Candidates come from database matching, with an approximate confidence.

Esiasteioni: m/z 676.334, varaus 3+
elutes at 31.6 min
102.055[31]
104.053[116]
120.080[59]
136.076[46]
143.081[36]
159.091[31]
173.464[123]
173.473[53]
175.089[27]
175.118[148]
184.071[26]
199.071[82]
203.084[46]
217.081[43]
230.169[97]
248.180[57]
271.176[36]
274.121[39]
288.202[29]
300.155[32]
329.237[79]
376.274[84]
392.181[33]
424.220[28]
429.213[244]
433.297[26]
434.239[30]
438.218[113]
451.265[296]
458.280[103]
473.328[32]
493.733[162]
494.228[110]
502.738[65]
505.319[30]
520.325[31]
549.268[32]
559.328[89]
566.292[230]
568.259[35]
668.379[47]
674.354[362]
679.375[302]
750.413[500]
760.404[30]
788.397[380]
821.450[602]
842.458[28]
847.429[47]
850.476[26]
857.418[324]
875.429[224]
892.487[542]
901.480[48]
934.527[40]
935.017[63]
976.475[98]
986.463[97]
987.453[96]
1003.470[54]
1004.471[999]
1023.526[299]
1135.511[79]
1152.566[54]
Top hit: (+229.16)-VETDNSEMAAALDYLR - almost certain
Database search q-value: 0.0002 | Protein: BRO domain-containing protein 1 (CTHT_0034070, G0S639) | Residues: 402-417 | Protein's organism: Chaetomium thermophilum | Order not shown by the fragments: none
Peak assignments:
102.055	imm E
104.053	imm M
136.076	imm Y
143.081	int. AA
175.089	int. MA-CO
175.118	y1
199.071	int. TD-H2O
203.084	int. MA
217.081	int. TD
230.169	intact tag
271.176	y2-NH3
274.121	int. MAA
288.202	y2
300.155	int. ALD
329.237	b1
392.181	int. LDY
434.239	y3-NH3
451.265	y3
458.280	b2
549.268	y4-NH3
559.328	b3
566.292	y4
674.354	b4
679.375	y5
750.413	y6
760.404	a5
788.397	b5
821.450	y7
847.429	a6
857.418	b6-H2O
875.429	b6
892.487	y8
976.475	a7
986.463	b7-H2O
987.453	b7-NH3
1004.471	b7
1023.526	y9
1135.511	b8
1152.566	y10

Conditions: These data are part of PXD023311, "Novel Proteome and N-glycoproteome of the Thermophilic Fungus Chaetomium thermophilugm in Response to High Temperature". The sample originates from Thermochaetoides thermophila. Recorded for this sample: strain: CGMCC 3.17990; material: mycelium; medium: CCM medium; time: 3 days growth; temperature: 30, 50 and 55 °C mixed in one TMT set; fraction: 9. Digestion was done with trypsin. Acquired on Q Exactive Plus with HCD.